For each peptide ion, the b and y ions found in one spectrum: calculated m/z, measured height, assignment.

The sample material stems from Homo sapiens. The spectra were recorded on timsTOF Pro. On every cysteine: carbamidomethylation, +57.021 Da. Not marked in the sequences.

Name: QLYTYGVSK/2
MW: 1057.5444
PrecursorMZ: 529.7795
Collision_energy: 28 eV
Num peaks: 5
506.261 69 b4
553.298 100 y5
654.346 85 y6
817.409 35 y7
930.493 77 y8

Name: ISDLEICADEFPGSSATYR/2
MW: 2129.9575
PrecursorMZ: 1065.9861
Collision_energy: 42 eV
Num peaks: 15
429.234 27 b4
439.230 65 y3
510.267 100 y4
558.277 74 b5
597.299 82 y5
671.361 76 b6
741.353 55 y7
831.392 44 b7
838.405 76 y8
985.474 61 y9
1017.456 78 b9
1146.498 61 b10
1229.543 9 y11
1293.567 72 b11
1460.611 81 y13

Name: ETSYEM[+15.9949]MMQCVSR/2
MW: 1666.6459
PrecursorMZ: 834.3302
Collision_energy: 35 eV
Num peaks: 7
521.250 64 y4
610.235 60 b5
649.309 59 y5
757.271 80 b6
780.349 38 y6
911.390 100 y7
1058.425 53 y8

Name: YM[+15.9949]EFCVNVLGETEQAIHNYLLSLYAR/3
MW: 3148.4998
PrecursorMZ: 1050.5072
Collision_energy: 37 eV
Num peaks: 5
311.106 71 b2
440.149 86 b3
835.504 79 y7
1152.603 100 y20 2+
1249.669 39 y10

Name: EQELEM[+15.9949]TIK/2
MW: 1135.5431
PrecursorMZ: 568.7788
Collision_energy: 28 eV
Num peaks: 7
258.108 100 b2
508.280 33 y4
629.278 57 b5
637.323 46 y5
750.407 15 y6
879.449 83 y7
1007.508 24 y8

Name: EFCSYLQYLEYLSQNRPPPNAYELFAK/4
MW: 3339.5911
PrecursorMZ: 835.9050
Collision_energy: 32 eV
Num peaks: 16
575.301 6 y10 2+
623.827 100 y11 2+
687.244 50 b5
701.878 44 y12 2+
758.899 53 y13 2+
800.328 65 b6
822.928 66 y14 2+
841.445 37 y7
866.444 52 y15 2+
922.986 50 y16 2+
928.387 80 b7
1004.518 87 y17 2+
1069.039 69 y18 2+
1091.450 55 b8
1125.581 55 y19 2+
1333.577 24 b10

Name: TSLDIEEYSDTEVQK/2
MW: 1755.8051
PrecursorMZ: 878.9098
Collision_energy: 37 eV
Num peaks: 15
374.240 78 y3
417.198 56 b4
503.282 67 y4
530.282 80 b5
604.330 58 y5
659.325 100 b6
719.357 20 y6
788.367 66 b7
806.389 23 y7
951.431 46 b8
969.452 54 y8
1098.495 18 y9
1227.538 60 y10
1340.622 45 y11
1383.580 71 b12

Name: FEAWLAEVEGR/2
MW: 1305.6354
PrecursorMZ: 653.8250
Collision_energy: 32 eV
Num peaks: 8
277.118 74 b2
348.155 44 b3
589.294 65 y5
647.319 59 b5
660.331 100 y6
773.415 39 y7
959.495 85 y8
1030.532 44 y9

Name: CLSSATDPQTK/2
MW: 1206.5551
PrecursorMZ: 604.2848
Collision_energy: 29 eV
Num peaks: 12
274.122 29 b2
361.154 41 b3
448.186 27 b4
473.272 73 y4
519.223 21 b5
588.299 23 y5
689.346 28 y6
735.298 54 b7
760.384 28 y7
847.416 39 y8
934.448 100 y9
1047.532 28 y10

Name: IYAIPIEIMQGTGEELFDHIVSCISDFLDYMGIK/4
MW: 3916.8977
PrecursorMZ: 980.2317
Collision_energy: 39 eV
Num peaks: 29
277.155 78 b2
317.218 40 y3
348.192 100 b3
448.259 50 y4
461.276 54 b4
558.329 12 b5
594.784 50 y10 2+
611.322 22 y5
671.413 30 b6
726.349 46 y6
731.341 37 y12 2+
774.857 31 y13 2+
800.455 50 b7
839.433 68 y7
880.934 48 y15 2+
913.539 17 b8
949.463 46 y16 2+
986.502 25 y8
1044.580 18 b9
1080.511 49 y18 2+
1101.529 22 y9
1136.072 40 b20 2+
1137.053 25 y19 2+
1172.638 10 b10
1185.606 51 b21 2+
1188.561 32 y10
1229.122 40 b22 2+
1294.606 54 y22 2+
1373.641 25 y24 2+

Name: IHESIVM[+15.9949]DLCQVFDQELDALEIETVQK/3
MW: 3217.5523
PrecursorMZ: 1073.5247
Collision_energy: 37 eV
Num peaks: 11
475.287 78 y4
527.766 45 b9 2+
604.330 100 y5
717.414 49 y6
721.344 44 b12 2+
846.457 60 y7
959.541 14 y8
980.943 88 b16 2+
1054.524 32 b9
1130.517 55 b19 2+
1145.605 32 y10